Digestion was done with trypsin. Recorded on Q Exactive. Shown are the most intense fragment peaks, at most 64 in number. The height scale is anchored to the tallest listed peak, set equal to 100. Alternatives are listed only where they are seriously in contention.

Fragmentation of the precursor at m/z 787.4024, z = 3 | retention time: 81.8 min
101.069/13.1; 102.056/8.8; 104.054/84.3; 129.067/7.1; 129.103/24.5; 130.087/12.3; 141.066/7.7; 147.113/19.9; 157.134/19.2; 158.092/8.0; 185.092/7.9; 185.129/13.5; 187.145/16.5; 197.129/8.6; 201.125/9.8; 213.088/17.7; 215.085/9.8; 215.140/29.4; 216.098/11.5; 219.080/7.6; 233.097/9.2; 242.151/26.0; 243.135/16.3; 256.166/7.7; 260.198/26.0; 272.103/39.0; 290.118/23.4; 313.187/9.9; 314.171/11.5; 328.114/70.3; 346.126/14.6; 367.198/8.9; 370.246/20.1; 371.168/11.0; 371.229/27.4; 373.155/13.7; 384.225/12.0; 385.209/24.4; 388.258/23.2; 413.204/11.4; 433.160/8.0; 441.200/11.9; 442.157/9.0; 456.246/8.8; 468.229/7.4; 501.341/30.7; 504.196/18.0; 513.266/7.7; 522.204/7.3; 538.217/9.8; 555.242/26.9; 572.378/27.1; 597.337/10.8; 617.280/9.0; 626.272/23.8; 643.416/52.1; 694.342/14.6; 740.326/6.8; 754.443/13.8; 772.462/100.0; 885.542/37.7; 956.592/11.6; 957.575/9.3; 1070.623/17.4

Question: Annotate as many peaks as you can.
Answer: 147.11 -> y(1) +K, 260.20 -> y(2) +L, 388.26 -> y(3) +Q, 501.34 -> y(4) +L, 572.38 -> y(5) +A, 643.42 -> y(6) +A, 772.46 -> y(7) +E, 885.54 -> y(8) +I, 1070.62 -> y(10) +NA, 290.12 -> b(3) +ASM, 522.20 -> b(5) +MT, 129.10 -> y(1)-H2O, 130.09 -> y(1)-NH3, 370.25 -> y(3)-H2O, 371.23 -> y(3)-NH3, 754.44 -> y(7)-H2O, 141.07 -> b(2)-H2O, 504.20 -> b(5)-H2O, 617.28 -> b(6)-H2O, 157.13 -> int(AI-CO), 185.09 -> int(PD-CO), 185.13 -> int(AI), 187.15 -> int(TI-CO), 197.13 -> int(TI-H2O), 213.09 -> int(PD), 215.09 -> int(MT-H2O), 215.14 -> int(TI), 216.10 -> int(TN), 219.08 -> int(SM), 233.10 -> int(MT), 242.15 -> int(LQ), 243.14 -> int(IE), 256.17 -> int(AAL), 313.19 -> int(ALQ), 314.17 -> int(AIE), 328.11 -> int(PDD), 384.23 -> int(AALQ), 385.21 -> int(AIEA), 441.20 -> int(PDDL), 442.16 -> int(NPDD), 555.24 -> int(PDDLN), 102.06 -> immonium E, 104.05 -> immonium M

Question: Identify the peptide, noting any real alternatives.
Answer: ASMMTITNPDDLNAIEAALQLK (prob. 0.99)

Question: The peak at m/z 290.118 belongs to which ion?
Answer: At m/z 290.118 the ion is b(3), which denotes the first 3 residues (ASM), charge 1+.

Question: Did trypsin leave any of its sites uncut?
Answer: No, none.

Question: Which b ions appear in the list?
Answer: b3 and b5.

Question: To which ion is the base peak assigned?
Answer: The annotation at m/z 772.462 is y(7), which stands for the last 7 residues (EAALQLK), charge 1+.